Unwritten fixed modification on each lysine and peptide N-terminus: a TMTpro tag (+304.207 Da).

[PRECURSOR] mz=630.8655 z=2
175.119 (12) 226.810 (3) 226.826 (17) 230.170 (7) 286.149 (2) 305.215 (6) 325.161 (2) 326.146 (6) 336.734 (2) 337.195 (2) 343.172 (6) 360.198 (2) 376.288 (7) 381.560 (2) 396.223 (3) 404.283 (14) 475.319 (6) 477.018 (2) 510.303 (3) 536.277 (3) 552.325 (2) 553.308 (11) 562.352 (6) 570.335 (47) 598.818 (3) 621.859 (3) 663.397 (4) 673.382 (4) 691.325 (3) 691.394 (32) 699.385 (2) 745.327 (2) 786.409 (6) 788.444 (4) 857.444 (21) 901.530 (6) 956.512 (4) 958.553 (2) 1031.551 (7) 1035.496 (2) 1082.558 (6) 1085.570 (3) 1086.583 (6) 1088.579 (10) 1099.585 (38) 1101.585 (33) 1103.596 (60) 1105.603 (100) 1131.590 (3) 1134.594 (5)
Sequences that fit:
  VASEPIGQR [99%]
Modified residues: only the fixed ones; Formula: C48[13C]7H94N14[15N]2O17; Explained intensity: 38%; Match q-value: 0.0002
Peak identities: 175.119 = y1, 286.149 = y2-NH3, 305.215 = cleaved tag, 343.172 = y3-NH3, 360.198 = y3, 376.288 = a1, 396.223 = internal-PIGQ, 404.283 = b1, 475.319 = b2, 553.308 = y5-NH3, 562.352 = b3, 570.335 = y5, 621.859 = prec-H2O²⁺, 663.397 = a4, 673.382 = b4-H2O, 691.394 = b4, 699.385 = y6, 786.409 = y7, 788.444 = b5, 857.444 = y8, 901.530 = b6, 958.553 = b7

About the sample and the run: The digesting enzyme was trypsin. MS used: Orbitrap Fusion Lumos.